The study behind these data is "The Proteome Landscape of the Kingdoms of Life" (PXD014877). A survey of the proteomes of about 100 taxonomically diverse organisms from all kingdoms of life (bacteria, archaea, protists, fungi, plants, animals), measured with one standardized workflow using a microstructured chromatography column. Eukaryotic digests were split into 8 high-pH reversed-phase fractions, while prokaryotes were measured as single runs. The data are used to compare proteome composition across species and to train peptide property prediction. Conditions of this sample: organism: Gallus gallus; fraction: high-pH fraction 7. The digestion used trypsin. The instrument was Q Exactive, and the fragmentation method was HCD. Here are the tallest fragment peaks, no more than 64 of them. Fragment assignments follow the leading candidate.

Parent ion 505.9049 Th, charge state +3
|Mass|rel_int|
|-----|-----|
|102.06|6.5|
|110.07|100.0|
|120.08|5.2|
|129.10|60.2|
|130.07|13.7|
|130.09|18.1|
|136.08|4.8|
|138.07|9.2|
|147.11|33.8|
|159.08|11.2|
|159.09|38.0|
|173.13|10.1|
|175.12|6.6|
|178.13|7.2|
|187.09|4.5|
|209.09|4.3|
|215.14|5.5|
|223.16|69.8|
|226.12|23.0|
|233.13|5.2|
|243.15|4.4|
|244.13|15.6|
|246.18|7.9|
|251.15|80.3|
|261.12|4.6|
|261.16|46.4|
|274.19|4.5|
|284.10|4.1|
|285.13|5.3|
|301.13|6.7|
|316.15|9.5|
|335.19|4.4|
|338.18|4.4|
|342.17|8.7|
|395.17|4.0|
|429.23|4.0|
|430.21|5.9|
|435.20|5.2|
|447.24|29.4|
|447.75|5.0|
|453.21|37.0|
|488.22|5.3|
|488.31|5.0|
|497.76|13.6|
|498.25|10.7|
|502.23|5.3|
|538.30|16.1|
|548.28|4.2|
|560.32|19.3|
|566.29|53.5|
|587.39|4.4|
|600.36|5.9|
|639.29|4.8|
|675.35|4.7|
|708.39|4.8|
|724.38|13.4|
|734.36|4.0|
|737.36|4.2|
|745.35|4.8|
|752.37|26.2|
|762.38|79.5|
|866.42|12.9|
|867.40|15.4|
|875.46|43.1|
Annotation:
mz,ion
147.11,y1
246.18,y2
488.31,y4
395.17,b4
129.10,y1-H2O
130.09,y1-NH3
159.08,a2
102.06,imm(E)
110.07,imm(H)
ID: DAAHEM[+15.9949]EEVIEVK
Certainty: 65%
Precursor neutral mass: 1514.693 Da